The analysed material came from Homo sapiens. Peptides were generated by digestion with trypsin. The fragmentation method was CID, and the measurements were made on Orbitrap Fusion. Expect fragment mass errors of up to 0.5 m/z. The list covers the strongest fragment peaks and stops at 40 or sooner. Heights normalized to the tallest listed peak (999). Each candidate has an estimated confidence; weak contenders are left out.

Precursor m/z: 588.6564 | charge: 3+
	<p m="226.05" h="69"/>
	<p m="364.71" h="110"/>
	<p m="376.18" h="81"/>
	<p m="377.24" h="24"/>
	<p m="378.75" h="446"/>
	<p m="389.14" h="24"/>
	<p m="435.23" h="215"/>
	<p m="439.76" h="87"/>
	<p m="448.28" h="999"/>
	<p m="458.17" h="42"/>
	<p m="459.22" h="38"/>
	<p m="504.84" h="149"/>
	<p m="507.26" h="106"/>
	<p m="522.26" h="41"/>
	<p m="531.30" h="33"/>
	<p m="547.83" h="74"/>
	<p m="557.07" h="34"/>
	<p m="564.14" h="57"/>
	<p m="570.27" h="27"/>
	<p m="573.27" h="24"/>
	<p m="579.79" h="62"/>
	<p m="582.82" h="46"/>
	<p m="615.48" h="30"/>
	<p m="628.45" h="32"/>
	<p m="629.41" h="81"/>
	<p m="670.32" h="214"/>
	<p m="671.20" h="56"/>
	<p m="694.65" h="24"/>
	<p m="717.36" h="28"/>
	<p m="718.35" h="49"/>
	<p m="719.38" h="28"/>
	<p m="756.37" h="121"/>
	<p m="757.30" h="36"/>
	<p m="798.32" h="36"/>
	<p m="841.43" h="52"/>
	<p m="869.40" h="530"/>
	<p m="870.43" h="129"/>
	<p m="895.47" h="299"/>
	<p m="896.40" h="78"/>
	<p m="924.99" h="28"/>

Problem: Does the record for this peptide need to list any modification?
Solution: Yes, this peptide carries a TMT 6/10/11-plex tag on the N-terminus and a TMT 6/10/11-plex tag on K10.

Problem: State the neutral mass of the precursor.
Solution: It is 1762.947 Da, since (m/z − 1.00728) × 3 gives that value.

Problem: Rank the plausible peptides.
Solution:
- (+229.16)-EYPHLPQYMK(+229.16) | secure

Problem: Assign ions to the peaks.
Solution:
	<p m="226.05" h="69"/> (?)
	<p m="364.71" h="110"/> (?)
	<p m="376.18" h="81"/> (y1)
	<p m="377.24" h="24"/> (y1 13C)
	<p m="378.75" h="446"/> (b4(2+))
	<p m="389.14" h="24"/> (?)
	<p m="435.23" h="215"/> (b5(2+))
	<p m="439.76" h="87"/> (?)
	<p m="448.28" h="999"/> (y5(2+))
	<p m="458.17" h="42"/> (?)
	<p m="459.22" h="38"/> (?)
	<p m="504.84" h="149"/> (y6(2+))
	<p m="507.26" h="106"/> (y2)
	<p m="522.26" h="41"/> (b2)
	<p m="531.30" h="33"/> (?)
	<p m="547.83" h="74"/> (b7(2+))
	<p m="557.07" h="34"/> (?)
	<p m="564.14" h="57"/> (?)
	<p m="570.27" h="27"/> (?)
	<p m="573.27" h="24"/> (y7(2+))
	<p m="579.79" h="62"/> (?)
	<p m="582.82" h="46"/> (?)
	<p m="615.48" h="30"/> (?)
	<p m="628.45" h="32"/> (?)
	<p m="629.41" h="81"/> (b8(2+))
	<p m="670.32" h="214"/> (y3)
	<p m="671.20" h="56"/> (y3 13C)
	<p m="694.65" h="24"/> (?)
	<p m="717.36" h="28"/> (?)
	<p m="718.35" h="49"/> (?)
	<p m="719.38" h="28"/> (?)
	<p m="756.37" h="121"/> (b4)
	<p m="757.30" h="36"/> (b4 13C)
	<p m="798.32" h="36"/> (y4)
	<p m="841.43" h="52"/> (?)
	<p m="869.40" h="530"/> (b5)
	<p m="870.43" h="129"/> (b5 13C)
	<p m="895.47" h="299"/> (y5)
	<p m="896.40" h="78"/> (y5 13C)
	<p m="924.99" h="28"/> (?)